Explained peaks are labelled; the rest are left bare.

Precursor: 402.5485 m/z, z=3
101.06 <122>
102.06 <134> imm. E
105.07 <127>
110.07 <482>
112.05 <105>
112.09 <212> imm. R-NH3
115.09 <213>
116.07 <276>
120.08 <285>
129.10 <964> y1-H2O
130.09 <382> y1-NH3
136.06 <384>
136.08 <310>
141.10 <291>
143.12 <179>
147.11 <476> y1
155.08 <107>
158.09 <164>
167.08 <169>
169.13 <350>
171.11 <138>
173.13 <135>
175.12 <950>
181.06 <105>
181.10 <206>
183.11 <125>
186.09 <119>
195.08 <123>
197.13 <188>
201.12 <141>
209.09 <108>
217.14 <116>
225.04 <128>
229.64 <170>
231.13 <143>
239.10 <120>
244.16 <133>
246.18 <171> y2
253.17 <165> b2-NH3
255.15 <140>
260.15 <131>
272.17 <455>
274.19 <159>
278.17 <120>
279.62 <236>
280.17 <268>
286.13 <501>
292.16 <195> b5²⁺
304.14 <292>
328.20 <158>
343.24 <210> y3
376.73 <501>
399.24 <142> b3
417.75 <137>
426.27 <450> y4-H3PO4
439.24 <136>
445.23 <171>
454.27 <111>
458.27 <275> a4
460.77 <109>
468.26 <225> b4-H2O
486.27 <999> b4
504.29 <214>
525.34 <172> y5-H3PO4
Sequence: IRESPVT(+79.97)PVK - confident
PTMs: phosphorylation on T7
Calculated monoisotopic mass: 1204.6217 Da
Mass error: +1.6 ppm
Share of listed intensity explained: 33%
Bonds covered: 6 of 9
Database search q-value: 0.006
Protein: Chitin synthase activator (NCU09322, V5IRJ9)
Position in protein: 58-67
Neutral mass: 1204.624 Da
Order not fixed by the main ion series: I1-E3, V6-T7

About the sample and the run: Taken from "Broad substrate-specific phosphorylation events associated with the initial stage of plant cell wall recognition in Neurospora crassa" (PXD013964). Taxonomy: Neurospora crassa. The study asks how Neurospora crassa changes protein phosphorylation in the first minutes after sensing plant cell wall-related sugars. Sucrose-grown wild-type mycelium was starved briefly, then shifted for 2 min to D-galacturonic acid plus L-rhamnose, D-glucose, D-xylose, cellobiose or glucomannodextrins, or kept for 1 h without carbon, with 4 biological replicates. Global proteome and IMAC-enriched phosphoproteome were measured label-free. Proteolysis: trypsin. Data acquired on Q Exactive.